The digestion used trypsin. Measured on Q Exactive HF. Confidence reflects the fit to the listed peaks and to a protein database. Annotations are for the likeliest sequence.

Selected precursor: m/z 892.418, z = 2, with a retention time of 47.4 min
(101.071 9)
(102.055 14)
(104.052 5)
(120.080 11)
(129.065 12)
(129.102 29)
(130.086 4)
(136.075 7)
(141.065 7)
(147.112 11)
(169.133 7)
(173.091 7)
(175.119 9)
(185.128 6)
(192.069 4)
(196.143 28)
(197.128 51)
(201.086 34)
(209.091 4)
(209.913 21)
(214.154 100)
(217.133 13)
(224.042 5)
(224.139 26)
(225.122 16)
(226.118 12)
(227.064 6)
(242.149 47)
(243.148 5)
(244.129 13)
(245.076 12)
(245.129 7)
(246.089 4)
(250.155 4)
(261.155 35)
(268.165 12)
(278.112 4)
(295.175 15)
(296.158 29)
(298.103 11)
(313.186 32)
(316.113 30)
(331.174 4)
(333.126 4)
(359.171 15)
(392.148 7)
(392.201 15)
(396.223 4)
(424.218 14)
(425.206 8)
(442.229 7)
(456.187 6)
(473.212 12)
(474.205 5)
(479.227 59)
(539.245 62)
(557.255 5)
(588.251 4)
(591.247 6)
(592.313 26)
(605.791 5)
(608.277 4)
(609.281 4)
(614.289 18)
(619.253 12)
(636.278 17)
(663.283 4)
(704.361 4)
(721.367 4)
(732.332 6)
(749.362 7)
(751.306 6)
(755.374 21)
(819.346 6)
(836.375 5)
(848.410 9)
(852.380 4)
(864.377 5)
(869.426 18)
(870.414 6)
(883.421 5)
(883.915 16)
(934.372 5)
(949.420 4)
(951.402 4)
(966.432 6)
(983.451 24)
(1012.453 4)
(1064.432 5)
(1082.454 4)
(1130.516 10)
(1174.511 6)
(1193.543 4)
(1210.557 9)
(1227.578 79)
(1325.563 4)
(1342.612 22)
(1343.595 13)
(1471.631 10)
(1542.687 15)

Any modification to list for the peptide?
The answer is no.

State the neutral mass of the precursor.
(m/z − 1.00728) × 2 = 1782.821 Da.

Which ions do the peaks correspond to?
147.112 is y(1), 261.155 is y(2), 479.227 is y(4), 592.313 is y(5), 755.374 is y(6), 869.426 is y(7), 983.451 is y(8), 1130.516 is y(9), 1227.578 is y(10), 614.289 is y(10)²⁺, 1342.612 is y(11), 1471.631 is y(12), 1542.687 is y(13), 242.149 is b(2), 313.186 is b(3), 442.229 is b(4), 557.255 is b(5), 129.102 is y(1)-H2O, 130.086 is y(1)-NH3, 244.129 is y(2)-NH3, 852.380 is y(7)-NH3, 966.432 is y(8)-NH3, 1210.557 is y(10)-NH3, 224.139 is b(2)-H2O, 225.122 is b(2)-NH3, 295.175 is b(3)-H2O, 296.158 is b(3)-NH3, 424.218 is b(4)-H2O, 425.206 is b(4)-NH3, 539.245 is b(5)-H2O, 1174.511 is b(10)-H2O, 101.071 is a(1), 214.154 is a(2), 883.421 is p-H2O²⁺, 883.915 is p-NH3²⁺, 173.091 is internal-AE-CO, 185.128 is internal-LA, 201.086 is internal-AE, 217.133 is internal-PF-CO, 227.064 is internal-ED-H2O, 245.076 is internal-ED, 245.129 is internal-PF, 246.089 is internal-MN, 278.112 is internal-NY, 298.103 is internal-AED-H2O, 316.113 is internal-AED, 359.171 is internal-PFN, 473.212 is internal-PFNN, 636.278 is internal-PFNNY, 749.362 is internal-PFNNYL, 102.055 is imm(E), 104.052 is imm(M), 120.080 is imm(F), 136.075 is imm(Y)

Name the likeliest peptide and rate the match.
  QLAEDPFNNYLSMNK: 0.99

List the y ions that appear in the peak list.
y1, y2, y4, y5, y6, y7, y8, y9, y10, y11, y12 and y13.

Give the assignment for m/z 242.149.
At m/z 242.149: b(2), corresponding to the first 2 residues (QL), charge 1+.

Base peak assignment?
m/z 214.154 is labelled a(2), which refers to the first 2 residues (QL), charge 1+, minus CO.

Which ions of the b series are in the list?
b2, b3, b4 and b5.